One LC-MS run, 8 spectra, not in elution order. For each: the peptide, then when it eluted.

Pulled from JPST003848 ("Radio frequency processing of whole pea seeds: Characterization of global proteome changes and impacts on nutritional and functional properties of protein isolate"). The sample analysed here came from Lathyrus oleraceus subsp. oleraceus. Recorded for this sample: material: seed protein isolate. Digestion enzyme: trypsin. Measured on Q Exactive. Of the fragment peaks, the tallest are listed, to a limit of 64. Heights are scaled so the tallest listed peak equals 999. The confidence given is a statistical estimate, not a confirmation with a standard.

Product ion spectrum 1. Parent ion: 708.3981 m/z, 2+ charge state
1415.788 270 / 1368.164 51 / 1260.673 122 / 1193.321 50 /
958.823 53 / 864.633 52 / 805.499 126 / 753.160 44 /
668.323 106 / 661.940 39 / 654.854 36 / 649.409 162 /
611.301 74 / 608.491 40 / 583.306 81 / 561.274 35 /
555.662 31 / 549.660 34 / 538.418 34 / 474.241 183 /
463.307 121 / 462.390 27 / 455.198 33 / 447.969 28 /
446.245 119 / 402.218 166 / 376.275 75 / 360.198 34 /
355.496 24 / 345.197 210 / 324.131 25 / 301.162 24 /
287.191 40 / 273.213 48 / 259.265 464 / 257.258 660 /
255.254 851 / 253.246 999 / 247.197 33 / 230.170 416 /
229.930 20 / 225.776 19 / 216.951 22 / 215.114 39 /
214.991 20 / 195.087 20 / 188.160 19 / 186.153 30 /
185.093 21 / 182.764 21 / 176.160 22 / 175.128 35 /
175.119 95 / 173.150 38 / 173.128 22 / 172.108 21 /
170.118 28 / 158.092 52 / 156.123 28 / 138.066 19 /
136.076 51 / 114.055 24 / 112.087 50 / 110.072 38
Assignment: (tmt)-DEHGVSVSK(tmt)
Confidence: 99%
Matched peaks:
* 230.170 = cleaved tag
* 1415.788 = prec
* 345.197 = b1
* 474.241 = b2
* 649.409 = y4
* 805.499 = y6
* 463.307 = y2
* 446.245 = a2
* 668.323 = b4
* 583.306 = a3
* 376.275 = y1
* 611.301 = b3
* 110.072 = imm(H)
Elution time: 27.1 minutes

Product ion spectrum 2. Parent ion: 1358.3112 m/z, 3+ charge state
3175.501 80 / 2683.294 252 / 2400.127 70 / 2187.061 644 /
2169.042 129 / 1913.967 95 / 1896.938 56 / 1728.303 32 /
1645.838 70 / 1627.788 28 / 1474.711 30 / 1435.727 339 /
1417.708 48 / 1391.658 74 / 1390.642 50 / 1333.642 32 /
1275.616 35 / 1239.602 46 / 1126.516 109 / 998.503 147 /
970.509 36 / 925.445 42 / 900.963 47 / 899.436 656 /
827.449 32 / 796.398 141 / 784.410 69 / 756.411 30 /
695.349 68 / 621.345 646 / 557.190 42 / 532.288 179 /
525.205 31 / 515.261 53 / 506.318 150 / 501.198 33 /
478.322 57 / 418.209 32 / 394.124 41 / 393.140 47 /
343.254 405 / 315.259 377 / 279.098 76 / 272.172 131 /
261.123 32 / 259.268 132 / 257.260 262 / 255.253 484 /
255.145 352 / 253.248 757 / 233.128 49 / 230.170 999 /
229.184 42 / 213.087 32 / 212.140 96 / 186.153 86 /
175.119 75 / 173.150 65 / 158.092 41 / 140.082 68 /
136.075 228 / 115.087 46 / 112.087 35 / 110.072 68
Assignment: (tmt)-IYDYDVYNDLGNPDSGENHARPVLGGSETYPYPR
Confidence: 99%
Matched peaks:
* 230.170 = cleaved tag
* 899.436 = b5
* 621.345 = b3
* 2187.061 = y20
* 343.254 = b1
* 315.259 = a1
* 255.145 = y2-NH3
* 1435.727 = y13
* 2683.294 = y25
* 136.075 = imm(Y)
* 532.288 = y4
* 506.318 = b2
* 998.503 = b6
* 796.398 = y6
* 272.172 = y2
* 2169.042 = y20-H2O
* 1126.516 = y10
* 1913.967 = y17
* 279.098 = int. YD
* 175.119 = y1
* 1645.838 = y15-NH3
* 784.410 = b4
* 695.349 = y5
* 110.072 = imm(H)
* 478.322 = a2
* 1896.938 = y17-NH3
* 515.261 = y4-NH3
* 1390.642 = b9
* 233.128 = int. YP-CO
* 1417.708 = y13-H2O
* 393.140 = int. YND
* 1239.602 = y11
* 925.445 = y7
* 557.190 = int. YDYD
* 158.092 = y1-NH3
* 394.124 = int. DYD
* 970.509 = a6
* 1275.616 = b8
* 112.087 = imm(R-NH3)
* 418.209 = y3-NH3
* 213.087 = int. PD
* 1333.642 = y25-NH3 2+
* 261.123 = int. YP
* 756.411 = a4
Elution time: 62.6 minutes

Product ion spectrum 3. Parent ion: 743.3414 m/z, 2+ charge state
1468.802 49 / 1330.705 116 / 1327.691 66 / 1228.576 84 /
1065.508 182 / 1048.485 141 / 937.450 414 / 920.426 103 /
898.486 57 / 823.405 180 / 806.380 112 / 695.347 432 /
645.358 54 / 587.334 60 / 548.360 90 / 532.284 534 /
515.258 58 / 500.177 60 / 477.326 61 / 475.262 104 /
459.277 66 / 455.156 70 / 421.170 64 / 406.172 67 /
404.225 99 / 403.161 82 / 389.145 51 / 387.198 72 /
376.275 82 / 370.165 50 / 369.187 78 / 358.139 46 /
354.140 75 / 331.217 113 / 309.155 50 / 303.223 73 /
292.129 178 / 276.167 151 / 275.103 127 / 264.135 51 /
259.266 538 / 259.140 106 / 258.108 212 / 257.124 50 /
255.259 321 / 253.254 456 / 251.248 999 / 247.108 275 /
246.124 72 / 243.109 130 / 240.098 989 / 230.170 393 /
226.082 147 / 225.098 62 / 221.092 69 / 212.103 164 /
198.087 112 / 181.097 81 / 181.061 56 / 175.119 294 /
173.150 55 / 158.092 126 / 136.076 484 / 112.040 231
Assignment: (ac)-SQYQNQYGAQTR
Confidence: 99%
Matched peaks:
* 240.098 = b2-H2O
* 532.284 = y5
* 136.076 = imm(Y)
* 695.347 = y6
* 937.450 = y8
* 175.119 = y1
* 258.108 = b2
* 1065.508 = y9
* 823.405 = y7
* 292.129 = int. QY
* 276.167 = y2
* 1048.485 = y9-NH3
* 243.109 = int. QN
* 158.092 = y1-NH3
* 806.380 = y7-NH3
* 259.140 = y2-NH3
* 475.262 = y4
* 920.426 = y8-NH3
* 404.225 = y3
* 1228.576 = y10
* 403.161 = b3-H2O
* 387.198 = y3-NH3
* 221.092 = int. YG
* 406.172 = int. YQN
* 421.170 = b3
* 515.258 = y5-NH3
* 264.135 = int. QY-CO
* 257.124 = int. GAQ
Elution time: 27.7 minutes

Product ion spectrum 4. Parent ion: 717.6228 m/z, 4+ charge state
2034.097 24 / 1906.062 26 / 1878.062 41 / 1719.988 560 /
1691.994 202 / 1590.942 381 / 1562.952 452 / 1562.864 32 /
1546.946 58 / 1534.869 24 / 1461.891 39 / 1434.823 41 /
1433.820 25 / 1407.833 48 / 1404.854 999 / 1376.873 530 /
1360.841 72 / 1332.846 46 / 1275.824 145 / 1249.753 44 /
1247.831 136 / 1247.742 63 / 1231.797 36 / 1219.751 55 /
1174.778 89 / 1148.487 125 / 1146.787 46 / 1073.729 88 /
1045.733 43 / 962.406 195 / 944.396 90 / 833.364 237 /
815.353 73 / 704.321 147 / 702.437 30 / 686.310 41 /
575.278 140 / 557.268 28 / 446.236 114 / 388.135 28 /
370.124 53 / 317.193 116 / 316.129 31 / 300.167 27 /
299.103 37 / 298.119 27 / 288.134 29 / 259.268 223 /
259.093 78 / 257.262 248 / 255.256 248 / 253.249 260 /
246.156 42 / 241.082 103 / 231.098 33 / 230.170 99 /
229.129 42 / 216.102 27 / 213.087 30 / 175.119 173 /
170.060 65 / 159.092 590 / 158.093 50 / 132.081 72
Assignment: (tmt)-K(tmt)K(tmt)ETTEWEWEEEEEAAR
Confidence: 99%
Matched peaks:
* 1404.854 = b6
* 159.092 = imm(W)
* 1719.988 = b8
* 1376.873 = a6
* 1562.952 = a7
* 1590.942 = b7
* 833.364 = y7
* 1691.994 = a8
* 962.406 = y8
* 175.119 = y1
* 704.321 = y6
* 1275.824 = b5
* 575.278 = y5
* 1247.831 = a5
* 1148.487 = y9
* 317.193 = y3
* 446.236 = y4
* 241.082 = int. EE-H2O
* 230.170 = cleaved tag
* 944.396 = y8-H2O
* 1174.778 = b4
* 1073.729 = b3
* 259.093 = int. EE
* 815.353 = y7-H2O
* 370.124 = int. EEE-H2O
* 158.093 = y1-NH3
* 1146.787 = a4
* 1045.733 = a3
* 229.129 = y2-NH3
* 246.156 = y2
* 686.310 = y6-H2O
* 1878.062 = a9
* 231.098 = int. ET
* 316.129 = int. EW
* 213.087 = int. ET-H2O
* 288.134 = int. EW-CO
* 557.268 = y5-H2O
* 388.135 = int. EEE
* 298.119 = int. EW-H2O
* 300.167 = y3-NH3
* 1906.062 = b9
Elution time: 51.7 minutes

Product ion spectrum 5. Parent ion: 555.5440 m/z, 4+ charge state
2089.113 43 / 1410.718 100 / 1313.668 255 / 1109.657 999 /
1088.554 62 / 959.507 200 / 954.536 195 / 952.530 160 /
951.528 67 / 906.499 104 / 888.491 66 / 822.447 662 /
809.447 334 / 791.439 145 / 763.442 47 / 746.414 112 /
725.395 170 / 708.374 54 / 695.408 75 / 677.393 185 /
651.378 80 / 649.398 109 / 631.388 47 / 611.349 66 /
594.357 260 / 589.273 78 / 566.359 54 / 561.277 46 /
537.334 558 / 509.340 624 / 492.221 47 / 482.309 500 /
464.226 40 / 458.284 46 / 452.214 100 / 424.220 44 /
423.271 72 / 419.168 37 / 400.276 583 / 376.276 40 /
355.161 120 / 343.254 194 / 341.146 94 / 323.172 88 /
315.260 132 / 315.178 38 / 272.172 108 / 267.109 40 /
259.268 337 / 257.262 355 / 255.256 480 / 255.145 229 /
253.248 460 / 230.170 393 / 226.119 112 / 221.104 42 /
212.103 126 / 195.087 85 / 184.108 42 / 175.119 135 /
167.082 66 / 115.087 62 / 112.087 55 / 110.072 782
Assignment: (tmt)-LGHGTNPPQEHPNEPLPR
Confidence: 99%
Matched peaks:
* 110.072 = imm(H)
* 822.447 = y7
* 509.340 = a3
* 400.276 = b2
* 537.334 = b3
* 482.309 = y4
* 230.170 = cleaved tag
* 809.447 = b6
* 594.357 = b4
* 1313.668 = y11
* 255.145 = y2-NH3
* 959.507 = y8
* 343.254 = b1
* 677.393 = b5-H2O
* 725.395 = y6
* 791.439 = b6-H2O
* 175.119 = y1
* 315.260 = a1
* 212.103 = int. NP
* 355.161 = int. PQE
* 226.119 = int. PQ
* 272.172 = y2
* 906.499 = b7
* 1410.718 = y12
* 452.214 = int. PPQE
* 341.146 = int. PNE
* 323.172 = int. PPQ
* 195.087 = int. GH
* 589.273 = int. PPQEH
* 695.408 = b5
* 888.491 = b7-H2O
* 611.349 = y5
* 1088.554 = y9
* 112.087 = imm(R-NH3)
* 566.359 = a4
* 708.374 = y6-NH3
* 492.221 = int. PQEH
* 184.108 = int. NP-CO
* 267.109 = int. EH
Elution time: 30.4 minutes

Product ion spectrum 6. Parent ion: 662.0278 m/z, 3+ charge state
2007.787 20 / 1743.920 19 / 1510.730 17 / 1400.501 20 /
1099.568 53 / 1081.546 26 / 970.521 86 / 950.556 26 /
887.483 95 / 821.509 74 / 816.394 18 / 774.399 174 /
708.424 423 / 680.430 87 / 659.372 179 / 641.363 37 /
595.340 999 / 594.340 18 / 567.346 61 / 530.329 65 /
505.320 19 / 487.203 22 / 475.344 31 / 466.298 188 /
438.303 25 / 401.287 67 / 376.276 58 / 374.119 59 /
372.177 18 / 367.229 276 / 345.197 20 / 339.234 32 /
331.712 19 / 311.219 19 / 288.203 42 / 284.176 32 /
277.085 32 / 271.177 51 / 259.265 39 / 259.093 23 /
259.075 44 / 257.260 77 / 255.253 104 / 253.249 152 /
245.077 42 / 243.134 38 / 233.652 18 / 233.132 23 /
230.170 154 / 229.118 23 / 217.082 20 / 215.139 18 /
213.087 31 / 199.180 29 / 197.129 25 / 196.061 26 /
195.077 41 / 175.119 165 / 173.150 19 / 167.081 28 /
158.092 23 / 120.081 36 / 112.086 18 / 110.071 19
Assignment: (tmt)-HVEIIEM(ox)IDEELIR
Confidence: 99%
Matched peaks:
* 595.340 = b3
* 708.424 = b4
* 367.229 = b1
* 466.298 = b2
* 659.372 = y5
* 774.399 = y6
* 175.119 = y1
* 230.170 = cleaved tag
* 887.483 = y7
* 680.430 = a4
* 970.521 = y8-CH4SO
* 821.509 = b5
* 401.287 = y3
* 530.329 = y4
* 567.346 = a3
* 374.119 = int. DEE
* 1099.568 = y9-CH4SO
* 271.177 = y2-NH3
* 259.075 = int. EM(ox)-H2O
* 245.077 = int. DE
* 288.203 = y2
* 243.134 = int. EI
* 641.363 = y5-H2O
* 277.085 = int. EM(ox)
* 339.234 = a1
* 950.556 = b6
* 438.303 = a2
* 229.118 = int. VE
* 259.093 = int. EE
* 158.092 = y1-NH3
* 487.203 = int. IDEE
* 217.082 = int. DE-CO
* 110.071 = imm(H)
* 112.086 = imm(R-NH3)
* 233.652 = b2 2+
* 215.139 = int. EI-CO
* 372.177 = int. EEL
Elution time: 69.2 minutes

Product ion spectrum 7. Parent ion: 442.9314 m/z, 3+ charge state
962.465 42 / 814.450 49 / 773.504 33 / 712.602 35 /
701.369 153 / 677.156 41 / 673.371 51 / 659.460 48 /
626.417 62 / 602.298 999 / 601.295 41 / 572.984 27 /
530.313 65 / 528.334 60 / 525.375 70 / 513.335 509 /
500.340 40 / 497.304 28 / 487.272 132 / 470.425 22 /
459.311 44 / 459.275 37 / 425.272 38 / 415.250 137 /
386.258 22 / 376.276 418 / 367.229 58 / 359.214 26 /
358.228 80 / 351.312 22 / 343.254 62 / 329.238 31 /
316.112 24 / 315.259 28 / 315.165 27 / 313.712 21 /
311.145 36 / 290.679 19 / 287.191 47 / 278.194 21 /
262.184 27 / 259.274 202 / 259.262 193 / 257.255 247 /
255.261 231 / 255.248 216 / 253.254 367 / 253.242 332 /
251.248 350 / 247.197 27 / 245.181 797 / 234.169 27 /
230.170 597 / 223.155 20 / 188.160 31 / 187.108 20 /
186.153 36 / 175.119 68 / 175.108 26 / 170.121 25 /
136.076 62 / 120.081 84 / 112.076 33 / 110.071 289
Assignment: (tmt)-GAEDVLHK(tmt)
Confidence: 99%
Matched peaks:
* 602.298 = b4
* 230.170 = cleaved tag
* 513.335 = y2
* 376.276 = y1
* 110.071 = imm(H)
* 701.369 = b5
* 487.272 = b3
* 358.228 = b2
* 626.417 = y3
* 673.371 = a5
* 814.450 = b6
* 287.191 = b1
* 459.275 = a3
* 316.112 = int. AED
* 313.712 = y3 2+
Elution time: 35.5 minutes

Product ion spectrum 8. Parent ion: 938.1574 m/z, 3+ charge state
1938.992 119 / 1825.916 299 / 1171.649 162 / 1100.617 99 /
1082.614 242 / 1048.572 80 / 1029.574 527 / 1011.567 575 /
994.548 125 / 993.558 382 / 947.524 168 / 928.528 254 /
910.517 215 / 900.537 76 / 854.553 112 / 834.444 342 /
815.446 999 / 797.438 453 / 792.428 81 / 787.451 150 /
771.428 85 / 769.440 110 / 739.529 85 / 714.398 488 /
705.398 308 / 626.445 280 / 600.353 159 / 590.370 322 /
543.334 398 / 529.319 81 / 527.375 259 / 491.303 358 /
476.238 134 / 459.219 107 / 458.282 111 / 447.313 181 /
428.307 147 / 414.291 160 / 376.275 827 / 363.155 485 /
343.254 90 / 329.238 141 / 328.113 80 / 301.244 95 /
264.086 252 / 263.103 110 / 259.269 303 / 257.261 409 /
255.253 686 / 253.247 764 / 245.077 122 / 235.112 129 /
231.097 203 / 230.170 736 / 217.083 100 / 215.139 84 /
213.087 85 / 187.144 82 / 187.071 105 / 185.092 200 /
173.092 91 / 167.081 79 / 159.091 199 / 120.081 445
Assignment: (tmt)-VVDGNTITAAFDETTTLEDVDK(tmt)
Confidence: 99%
Matched peaks:
* 815.446 = b6
* 376.275 = y1
* 230.170 = cleaved tag
* 1011.567 = b8-H2O
* 1029.574 = b8
* 714.398 = b5
* 797.438 = b6-H2O
* 120.081 = imm(F)
* 543.334 = b3
* 491.303 = y2
* 834.444 = y5
* 590.370 = y3
* 705.398 = y4
* 928.528 = b7
* 1082.614 = b9-H2O
* 910.517 = b7-H2O
* 231.097 = int. ET
* 947.524 = y6
* 1171.649 = b10
* 600.353 = b4
* 787.451 = a6
* 428.307 = b2
* 329.238 = b1
* 245.077 = int. DE
* 263.103 = int. FD
* 217.083 = int. DE-CO
* 1100.617 = b9
* 301.244 = a1
* 173.092 = int. TA
* 213.087 = int. ET-H2O
* 215.139 = int. TI
* 187.144 = int. TI-CO
* 1048.572 = y7
* 900.537 = a7
Elution time: 80.4 minutes